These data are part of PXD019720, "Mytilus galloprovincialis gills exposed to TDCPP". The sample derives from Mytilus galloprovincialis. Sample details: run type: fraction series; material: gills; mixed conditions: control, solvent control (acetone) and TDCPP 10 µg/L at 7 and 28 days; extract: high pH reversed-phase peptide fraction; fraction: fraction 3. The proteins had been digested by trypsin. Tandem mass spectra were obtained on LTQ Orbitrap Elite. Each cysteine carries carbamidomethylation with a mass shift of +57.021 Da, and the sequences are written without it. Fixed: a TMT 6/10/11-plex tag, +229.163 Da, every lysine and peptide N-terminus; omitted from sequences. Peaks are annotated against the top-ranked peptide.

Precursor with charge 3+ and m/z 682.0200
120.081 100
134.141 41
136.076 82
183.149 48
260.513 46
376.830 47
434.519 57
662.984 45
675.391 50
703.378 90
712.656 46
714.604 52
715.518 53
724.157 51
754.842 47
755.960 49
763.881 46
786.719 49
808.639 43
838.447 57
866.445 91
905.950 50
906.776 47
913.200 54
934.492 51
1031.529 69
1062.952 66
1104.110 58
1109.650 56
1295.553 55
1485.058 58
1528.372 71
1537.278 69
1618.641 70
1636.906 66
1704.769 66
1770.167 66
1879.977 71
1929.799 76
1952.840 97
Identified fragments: 934.49 -> y8, 1031.53 -> y9 +P, 703.38 -> b5, 866.45 -> b6 +Y, 675.39 -> a5, 838.45 -> a6, 120.08 -> imm(F), 136.08 -> imm(Y)
Match: LSSGEYFPIDTEITSR
Est. probability: 0.90
Could also be: none
Elemental formula: C88[13C]4H143N20[15N]O31 | Precursor error: +0.9 ppm | Explained intensity: 25% | Backbone bonds with an ion: 4 of 15 | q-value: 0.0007 | Neutral mass: 2043.038 Da | Order not fixed by the main ion series: L1-E5, I9-R16